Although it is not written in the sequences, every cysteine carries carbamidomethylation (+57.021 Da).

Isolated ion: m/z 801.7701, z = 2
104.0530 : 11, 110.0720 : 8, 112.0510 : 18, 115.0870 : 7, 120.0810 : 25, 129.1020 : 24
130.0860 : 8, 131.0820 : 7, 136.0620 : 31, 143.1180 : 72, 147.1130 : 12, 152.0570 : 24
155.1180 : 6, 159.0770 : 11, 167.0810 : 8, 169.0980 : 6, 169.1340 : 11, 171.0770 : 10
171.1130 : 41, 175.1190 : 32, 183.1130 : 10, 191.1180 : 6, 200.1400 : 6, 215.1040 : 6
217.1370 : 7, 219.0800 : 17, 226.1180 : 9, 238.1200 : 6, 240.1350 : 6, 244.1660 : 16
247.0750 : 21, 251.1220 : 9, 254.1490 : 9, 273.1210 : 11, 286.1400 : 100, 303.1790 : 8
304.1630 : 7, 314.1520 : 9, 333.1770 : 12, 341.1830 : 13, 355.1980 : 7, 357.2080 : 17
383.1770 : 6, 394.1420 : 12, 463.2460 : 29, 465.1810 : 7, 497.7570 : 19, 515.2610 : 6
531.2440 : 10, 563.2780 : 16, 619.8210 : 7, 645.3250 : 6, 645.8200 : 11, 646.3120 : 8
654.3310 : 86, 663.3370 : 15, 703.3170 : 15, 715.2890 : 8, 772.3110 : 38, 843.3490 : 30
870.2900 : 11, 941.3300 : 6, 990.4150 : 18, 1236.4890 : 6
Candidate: AVDMFAGS[+79.9663]DS[+79.9663]EGEK (90%)
PTMs: phosphorylation on S8 and phosphorylation on S10
Elemental formula: C59H93N15O31P2S
Monoisotopic mass: 1601.5358 Da
Precursor error: -6.3 ppm
Matched intensity: 33%
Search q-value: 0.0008
Order not fixed by the main ion series: A1-V2, M4-E11, G12-E13
Peak assignments: {"imm. M": 104.05, "imm. F": 120.08, "y1-H2O": 129.10, "y1-NH3": 130.09, "a2": 143.12, "y1": 147.11, "b2": 171.11, "b3": 286.14, "y3": 333.18, "int DMF": 394.14, "int DMFA": 465.18, "y5-H3PO4": 531.24, "y8-H3PO4": 870.29, "y9-H3PO4": 941.33}

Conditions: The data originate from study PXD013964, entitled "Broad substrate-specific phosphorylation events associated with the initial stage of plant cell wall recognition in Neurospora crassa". Species: Neurospora crassa. The sample: strain: FGSC 2489; genotype: wild type; medium: Vogel's salts, pre-grown on 2% sucrose; treatment: D-glucose; dose: 2 mM; time: 2 minute; extract: IMAC phosphopeptide enrichment. The digestion used trypsin. Instrument used: Q Exactive.